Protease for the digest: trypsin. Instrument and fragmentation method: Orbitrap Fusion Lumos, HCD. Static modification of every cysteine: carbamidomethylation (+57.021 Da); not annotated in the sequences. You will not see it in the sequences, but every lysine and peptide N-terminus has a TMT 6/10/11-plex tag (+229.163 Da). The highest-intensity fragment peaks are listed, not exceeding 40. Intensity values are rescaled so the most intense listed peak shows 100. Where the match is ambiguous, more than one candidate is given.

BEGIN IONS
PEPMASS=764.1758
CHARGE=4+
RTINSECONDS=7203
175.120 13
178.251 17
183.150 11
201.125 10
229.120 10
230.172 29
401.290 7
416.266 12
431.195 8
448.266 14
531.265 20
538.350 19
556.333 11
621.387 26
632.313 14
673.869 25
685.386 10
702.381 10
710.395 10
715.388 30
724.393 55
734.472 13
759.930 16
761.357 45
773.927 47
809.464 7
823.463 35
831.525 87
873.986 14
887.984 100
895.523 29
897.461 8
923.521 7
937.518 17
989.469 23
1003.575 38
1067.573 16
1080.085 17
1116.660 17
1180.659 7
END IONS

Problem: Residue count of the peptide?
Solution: 23 residues.

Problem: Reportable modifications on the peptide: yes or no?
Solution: Yes. Reportable: oxidation on M19.

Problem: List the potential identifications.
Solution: GEDTELDKTVVEVIGDPLM[Oxidation]HLIR, 0.99

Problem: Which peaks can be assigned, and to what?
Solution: 175.120 = y1, 401.290 = y3, 538.350 = y4, 685.386 = y5, 895.523 = y7, 448.266 = y7++, 1067.573 = y9, 1180.659 = y10, 531.265 = b3, 632.313 = b4, 761.357 = b5, 989.469 = b7, 673.869 = b8++, 724.393 = b9++, 773.927 = b10++, 823.463 = b11++, 887.984 = b12++, 937.518 = b13++, 1080.085 = b16++, 621.387 = y5-CH4SO, 734.472 = y6-CH4SO, 831.525 = y7-CH4SO, 416.266 = y7-CH4SO++, 1003.575 = y9-CH4SO, 1116.660 = y10-CH4SO, 715.388 = b9-H2O++, 201.125 = internal TV, 229.120 = internal LD, 230.172 = intact tag